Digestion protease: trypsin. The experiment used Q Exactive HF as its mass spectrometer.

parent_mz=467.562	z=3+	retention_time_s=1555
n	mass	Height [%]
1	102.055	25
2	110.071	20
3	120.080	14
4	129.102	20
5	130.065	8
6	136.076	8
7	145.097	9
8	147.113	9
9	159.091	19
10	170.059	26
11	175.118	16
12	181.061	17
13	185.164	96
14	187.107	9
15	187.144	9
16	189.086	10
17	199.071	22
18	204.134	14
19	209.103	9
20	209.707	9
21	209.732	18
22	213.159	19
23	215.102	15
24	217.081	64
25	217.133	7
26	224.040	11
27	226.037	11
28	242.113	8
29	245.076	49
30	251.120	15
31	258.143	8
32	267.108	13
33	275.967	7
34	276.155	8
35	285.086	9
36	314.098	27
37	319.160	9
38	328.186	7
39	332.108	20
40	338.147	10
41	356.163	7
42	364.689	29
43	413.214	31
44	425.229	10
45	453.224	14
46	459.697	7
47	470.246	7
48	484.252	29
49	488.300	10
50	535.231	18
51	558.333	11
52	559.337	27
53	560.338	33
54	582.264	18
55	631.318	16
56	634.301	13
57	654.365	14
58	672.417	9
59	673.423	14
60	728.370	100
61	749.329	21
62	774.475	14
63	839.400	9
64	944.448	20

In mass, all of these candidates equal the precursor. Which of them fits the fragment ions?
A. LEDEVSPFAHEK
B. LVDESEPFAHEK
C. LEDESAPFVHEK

B, namely LVDESEPFAHEK. Series b and y, matched ions: 7 for A, 10 for B and 3 for C.

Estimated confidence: confident, 99%
Peak identities:
imm E: 102.06
imm H: 110.07
imm F: 120.08
y1-H2O: 129.10
y1: 147.11
a2: 185.16
b2: 213.16
y2-H2O: 258.14
y2: 276.16
int DES-H2O: 314.10
b3: 328.19
int DES: 332.11
int AHE: 338.15
y6^2+: 364.69
y3: 413.21
int PFAH: 453.22
y4: 484.25
int PFAHE: 582.26
y5: 631.32
y6: 728.37
y7-H2O: 839.40
y8: 944.45
Likely co-fragmented peptide: WDVSEDGK/2 at m/z 468.21, with y2 204.13, y3 319.16, y5 535.23, y6 634.30, y7 749.33